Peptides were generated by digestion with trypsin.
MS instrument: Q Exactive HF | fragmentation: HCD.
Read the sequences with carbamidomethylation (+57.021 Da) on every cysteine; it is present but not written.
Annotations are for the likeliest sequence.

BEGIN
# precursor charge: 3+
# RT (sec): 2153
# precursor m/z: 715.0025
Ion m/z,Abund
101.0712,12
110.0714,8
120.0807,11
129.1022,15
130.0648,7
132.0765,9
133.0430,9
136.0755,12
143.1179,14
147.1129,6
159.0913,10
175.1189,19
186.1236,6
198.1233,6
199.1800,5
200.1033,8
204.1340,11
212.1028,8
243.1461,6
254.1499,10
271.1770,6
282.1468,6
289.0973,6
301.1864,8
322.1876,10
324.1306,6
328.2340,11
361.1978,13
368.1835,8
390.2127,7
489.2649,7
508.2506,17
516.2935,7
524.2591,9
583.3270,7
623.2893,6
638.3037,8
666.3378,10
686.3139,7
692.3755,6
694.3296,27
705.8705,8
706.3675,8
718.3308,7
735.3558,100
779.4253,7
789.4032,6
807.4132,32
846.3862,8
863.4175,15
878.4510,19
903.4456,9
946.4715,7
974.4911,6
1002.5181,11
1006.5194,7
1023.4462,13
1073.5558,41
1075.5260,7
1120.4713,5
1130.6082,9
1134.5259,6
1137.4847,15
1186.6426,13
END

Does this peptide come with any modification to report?
No, none.

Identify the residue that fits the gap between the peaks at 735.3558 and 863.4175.
Measured gap 128.0617 versus residue mass 128.0586: a match to glutamine (Q).

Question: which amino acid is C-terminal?
Arginine (R)

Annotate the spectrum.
{"175.1189": "y1", "361.1978": "y2", "524.2591": "y3", "638.3037": "y4", "735.3558": "y5", "368.1835": "y5^2", "863.4175": "y6", "1023.4462": "y7", "1137.4847": "y8", "322.1876": "b3", "508.2506": "b5", "694.3296": "b6", "807.4132": "b7", "878.4510": "b8", "718.3308": "y5-NH3", "846.3862": "y6-NH3", "1120.4713": "y8-NH3", "789.4032": "b7-H2O", "666.3378": "a6", "200.1033": "internal AQ", "212.1028": "internal PN", "289.0973": "internal CQ", "324.1306": "internal HAD", "101.0712": "imm(Q)", "110.0714": "imm(H)", "133.0430": "imm(C(cam))", "136.0755": "imm(Y)", "159.0913": "imm(W)"}

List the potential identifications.
ALHADWLAQNCQPNYWR (prob. 99%)

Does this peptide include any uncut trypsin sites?
None present.